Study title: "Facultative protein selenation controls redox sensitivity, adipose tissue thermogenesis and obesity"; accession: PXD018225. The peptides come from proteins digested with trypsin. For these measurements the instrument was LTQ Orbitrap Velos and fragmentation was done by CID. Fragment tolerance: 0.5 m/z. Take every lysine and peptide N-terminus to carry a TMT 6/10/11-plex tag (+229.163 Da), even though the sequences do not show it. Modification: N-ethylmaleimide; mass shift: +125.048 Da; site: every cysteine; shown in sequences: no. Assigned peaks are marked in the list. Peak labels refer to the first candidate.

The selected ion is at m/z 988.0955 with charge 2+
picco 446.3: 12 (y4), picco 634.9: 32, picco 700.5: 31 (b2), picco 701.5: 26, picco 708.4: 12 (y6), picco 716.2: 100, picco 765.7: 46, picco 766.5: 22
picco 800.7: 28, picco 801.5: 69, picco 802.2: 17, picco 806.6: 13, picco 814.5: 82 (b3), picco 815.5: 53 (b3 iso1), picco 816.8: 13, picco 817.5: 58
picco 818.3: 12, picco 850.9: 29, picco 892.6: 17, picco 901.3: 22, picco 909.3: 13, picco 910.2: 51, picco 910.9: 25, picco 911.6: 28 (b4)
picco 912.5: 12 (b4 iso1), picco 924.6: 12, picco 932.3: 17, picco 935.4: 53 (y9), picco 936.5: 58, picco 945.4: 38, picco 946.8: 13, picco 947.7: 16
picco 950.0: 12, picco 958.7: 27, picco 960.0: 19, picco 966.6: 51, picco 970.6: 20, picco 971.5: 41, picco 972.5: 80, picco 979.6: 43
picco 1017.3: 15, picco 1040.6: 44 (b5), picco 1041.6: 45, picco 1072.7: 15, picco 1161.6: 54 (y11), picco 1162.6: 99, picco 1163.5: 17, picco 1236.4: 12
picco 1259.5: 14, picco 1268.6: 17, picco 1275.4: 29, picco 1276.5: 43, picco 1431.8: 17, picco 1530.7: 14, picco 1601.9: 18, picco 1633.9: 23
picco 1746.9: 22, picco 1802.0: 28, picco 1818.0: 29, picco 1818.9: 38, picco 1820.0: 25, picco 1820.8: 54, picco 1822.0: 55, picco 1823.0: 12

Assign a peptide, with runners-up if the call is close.
IKNPEGGLYVAVTR
Chance of being right: 0.99

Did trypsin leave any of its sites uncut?
Missed after K2; count 1.

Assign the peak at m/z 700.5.
m/z 700.5 = b2; the first 2 residues (IK), charge 1+.

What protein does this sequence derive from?
NADPH oxidase 2 (Cybb, Q61093), residues 160 to 173.

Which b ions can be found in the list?
b2, b3, b4 and b5.